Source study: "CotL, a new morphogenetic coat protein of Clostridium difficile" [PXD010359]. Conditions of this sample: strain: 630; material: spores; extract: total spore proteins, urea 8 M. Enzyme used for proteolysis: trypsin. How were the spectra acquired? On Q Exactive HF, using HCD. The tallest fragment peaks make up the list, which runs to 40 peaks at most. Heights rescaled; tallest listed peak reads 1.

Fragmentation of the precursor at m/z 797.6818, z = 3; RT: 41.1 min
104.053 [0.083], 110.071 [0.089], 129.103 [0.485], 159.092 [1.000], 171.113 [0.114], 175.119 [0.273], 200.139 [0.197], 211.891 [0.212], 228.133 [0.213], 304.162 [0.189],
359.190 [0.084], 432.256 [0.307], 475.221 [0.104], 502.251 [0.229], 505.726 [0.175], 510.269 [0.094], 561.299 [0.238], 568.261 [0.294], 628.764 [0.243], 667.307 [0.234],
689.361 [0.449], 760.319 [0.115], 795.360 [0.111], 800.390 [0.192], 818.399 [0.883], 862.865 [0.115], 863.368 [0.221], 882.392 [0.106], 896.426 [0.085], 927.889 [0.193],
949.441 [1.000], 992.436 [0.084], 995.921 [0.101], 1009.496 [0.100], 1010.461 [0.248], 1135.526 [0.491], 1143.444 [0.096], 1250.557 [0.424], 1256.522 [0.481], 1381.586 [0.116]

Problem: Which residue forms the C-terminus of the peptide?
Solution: R, arginine.

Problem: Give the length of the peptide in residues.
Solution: Peptide length = 20 residues.

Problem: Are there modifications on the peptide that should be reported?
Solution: No modifications to list.

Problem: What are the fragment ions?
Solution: {"y1": 175.119, "y2": 304.162, "y3": 432.256, "y4": 561.299, "y5": 689.361, "y6": 818.399, "y7": 949.441, "y7^2+": 475.221, "y8": 1135.526, "y8^2+": 568.261, "y9": 1250.557, "y10": 1381.586, "y14^2+": 862.865, "y16^2+": 995.921, "b2": 171.113, "b6": 667.307, "b8": 795.360, "b9": 882.392, "b10": 1010.461, "b10^2+": 505.726, "b12": 1256.522, "b12^2+": 628.764, "y6-18": 800.390, "b10-18": 992.436, "M immonium": 104.053, "H immonium": 110.071, "W immonium": 159.092, "y14^2+ isotope": 863.368}

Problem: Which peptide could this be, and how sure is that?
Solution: IGETHEGASQMDWMEQEKER (prob. 0.99)

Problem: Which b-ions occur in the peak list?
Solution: b2, b6, b8, b9, b10 and b12.

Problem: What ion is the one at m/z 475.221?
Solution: mz=475.221; ion=y7^2+; description=the last 7 residues (MEQEKER), charge 2+

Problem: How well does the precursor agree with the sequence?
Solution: The theoretical m/z is 797.6828, which gives an error of -1.3 ppm.